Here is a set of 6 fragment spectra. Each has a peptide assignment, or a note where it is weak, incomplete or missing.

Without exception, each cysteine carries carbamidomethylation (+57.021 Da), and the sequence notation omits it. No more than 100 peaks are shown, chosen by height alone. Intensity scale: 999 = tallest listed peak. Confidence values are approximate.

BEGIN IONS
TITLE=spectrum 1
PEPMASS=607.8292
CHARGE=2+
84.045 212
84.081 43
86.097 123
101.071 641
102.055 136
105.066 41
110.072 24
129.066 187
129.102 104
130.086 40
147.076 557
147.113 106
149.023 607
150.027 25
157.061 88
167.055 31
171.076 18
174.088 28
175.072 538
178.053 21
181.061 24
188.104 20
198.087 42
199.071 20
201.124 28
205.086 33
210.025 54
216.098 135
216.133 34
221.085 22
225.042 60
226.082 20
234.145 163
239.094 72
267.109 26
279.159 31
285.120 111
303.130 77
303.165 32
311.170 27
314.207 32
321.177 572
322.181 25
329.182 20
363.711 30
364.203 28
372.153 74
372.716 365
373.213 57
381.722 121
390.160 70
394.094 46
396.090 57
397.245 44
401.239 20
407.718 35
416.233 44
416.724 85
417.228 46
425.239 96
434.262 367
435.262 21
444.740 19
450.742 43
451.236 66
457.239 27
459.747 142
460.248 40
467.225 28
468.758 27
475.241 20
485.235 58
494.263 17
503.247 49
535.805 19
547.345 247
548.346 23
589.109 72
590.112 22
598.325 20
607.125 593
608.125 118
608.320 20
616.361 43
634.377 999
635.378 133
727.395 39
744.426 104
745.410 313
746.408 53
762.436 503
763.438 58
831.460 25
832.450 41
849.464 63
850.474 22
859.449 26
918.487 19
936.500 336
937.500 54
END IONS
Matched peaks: no ion series assigned
Candidate: unknown

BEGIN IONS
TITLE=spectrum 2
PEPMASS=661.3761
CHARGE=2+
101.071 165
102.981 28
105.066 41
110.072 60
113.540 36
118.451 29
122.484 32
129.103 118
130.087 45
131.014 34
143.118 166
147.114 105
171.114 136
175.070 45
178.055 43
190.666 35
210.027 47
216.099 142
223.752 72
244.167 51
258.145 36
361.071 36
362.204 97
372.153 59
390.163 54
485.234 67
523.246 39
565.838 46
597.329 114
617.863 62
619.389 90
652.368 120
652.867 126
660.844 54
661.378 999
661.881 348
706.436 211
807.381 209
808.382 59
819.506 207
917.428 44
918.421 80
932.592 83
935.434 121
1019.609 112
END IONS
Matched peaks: no ion series assigned
Candidate: no reliable match

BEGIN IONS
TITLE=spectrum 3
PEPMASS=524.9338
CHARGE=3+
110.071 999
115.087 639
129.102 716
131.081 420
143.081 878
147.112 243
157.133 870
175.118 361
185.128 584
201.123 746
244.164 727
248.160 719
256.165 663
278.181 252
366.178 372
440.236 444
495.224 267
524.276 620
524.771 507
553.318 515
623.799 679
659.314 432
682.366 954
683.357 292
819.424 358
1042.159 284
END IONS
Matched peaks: 147.112 (y1), 248.160 (y2), 623.799 (y11(2+)), 659.314 (y12(2+)), 143.081 (b2), 256.165 (b3), 129.102 (y1-18), 115.087 (a2), 110.071 (imm H)
Candidate: AALASSETEHKAETK (90%)
Bonds covered: 5 of 14

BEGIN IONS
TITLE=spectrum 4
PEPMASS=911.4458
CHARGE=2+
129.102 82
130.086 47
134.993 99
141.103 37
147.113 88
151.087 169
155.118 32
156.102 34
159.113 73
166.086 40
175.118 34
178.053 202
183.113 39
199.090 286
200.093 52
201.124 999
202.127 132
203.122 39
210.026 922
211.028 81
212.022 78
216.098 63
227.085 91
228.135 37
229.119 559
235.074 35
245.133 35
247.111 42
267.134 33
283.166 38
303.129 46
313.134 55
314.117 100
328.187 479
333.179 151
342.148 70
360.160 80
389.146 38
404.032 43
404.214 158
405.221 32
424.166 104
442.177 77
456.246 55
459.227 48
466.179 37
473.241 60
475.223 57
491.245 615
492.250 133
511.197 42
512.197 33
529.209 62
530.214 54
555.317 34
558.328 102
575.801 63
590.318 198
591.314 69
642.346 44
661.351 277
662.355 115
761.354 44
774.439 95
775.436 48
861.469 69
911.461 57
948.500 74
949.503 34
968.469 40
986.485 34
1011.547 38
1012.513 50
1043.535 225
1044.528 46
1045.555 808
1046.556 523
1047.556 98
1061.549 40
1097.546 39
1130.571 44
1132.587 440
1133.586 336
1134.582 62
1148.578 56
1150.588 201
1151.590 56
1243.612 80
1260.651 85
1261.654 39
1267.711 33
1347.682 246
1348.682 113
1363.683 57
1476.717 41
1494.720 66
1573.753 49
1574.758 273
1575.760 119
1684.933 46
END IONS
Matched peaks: no ion series assigned
Candidate: not identified

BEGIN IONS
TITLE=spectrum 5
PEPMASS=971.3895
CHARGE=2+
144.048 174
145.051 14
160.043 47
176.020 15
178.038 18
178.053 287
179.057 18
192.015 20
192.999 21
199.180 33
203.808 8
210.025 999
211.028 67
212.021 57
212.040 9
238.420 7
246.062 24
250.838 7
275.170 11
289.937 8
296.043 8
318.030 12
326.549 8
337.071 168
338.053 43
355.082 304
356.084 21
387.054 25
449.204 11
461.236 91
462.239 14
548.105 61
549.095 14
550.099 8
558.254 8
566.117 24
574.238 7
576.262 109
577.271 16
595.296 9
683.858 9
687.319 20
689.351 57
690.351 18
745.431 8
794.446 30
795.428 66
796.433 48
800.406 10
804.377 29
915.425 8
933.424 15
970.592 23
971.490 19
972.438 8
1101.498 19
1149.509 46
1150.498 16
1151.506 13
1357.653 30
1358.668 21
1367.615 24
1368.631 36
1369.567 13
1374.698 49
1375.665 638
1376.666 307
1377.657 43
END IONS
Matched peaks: no ion series assigned
Candidate: not identified

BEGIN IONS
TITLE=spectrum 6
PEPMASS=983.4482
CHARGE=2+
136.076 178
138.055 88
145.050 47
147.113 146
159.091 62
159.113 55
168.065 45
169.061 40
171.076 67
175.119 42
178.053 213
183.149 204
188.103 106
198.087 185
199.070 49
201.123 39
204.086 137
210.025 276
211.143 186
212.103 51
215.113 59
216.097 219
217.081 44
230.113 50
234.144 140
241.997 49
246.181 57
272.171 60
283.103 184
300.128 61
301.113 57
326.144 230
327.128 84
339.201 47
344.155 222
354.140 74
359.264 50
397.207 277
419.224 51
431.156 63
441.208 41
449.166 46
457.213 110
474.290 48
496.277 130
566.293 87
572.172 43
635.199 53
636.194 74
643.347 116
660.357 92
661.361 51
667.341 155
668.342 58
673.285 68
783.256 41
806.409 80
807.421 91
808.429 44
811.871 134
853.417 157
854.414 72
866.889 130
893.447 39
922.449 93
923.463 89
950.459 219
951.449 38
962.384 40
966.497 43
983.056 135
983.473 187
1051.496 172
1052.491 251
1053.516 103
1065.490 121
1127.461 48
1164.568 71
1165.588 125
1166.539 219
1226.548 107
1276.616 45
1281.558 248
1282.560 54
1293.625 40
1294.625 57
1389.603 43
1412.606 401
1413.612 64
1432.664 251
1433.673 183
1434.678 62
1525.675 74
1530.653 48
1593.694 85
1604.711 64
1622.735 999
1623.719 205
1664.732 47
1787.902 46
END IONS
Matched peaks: no ion series assigned
Candidate: no confident match

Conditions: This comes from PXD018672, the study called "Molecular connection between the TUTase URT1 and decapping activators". Sample organism: Arabidopsis thaliana. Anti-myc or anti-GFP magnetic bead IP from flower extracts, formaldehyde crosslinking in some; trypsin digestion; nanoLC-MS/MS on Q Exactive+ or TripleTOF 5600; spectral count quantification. The proteins were cleaved with trypsin.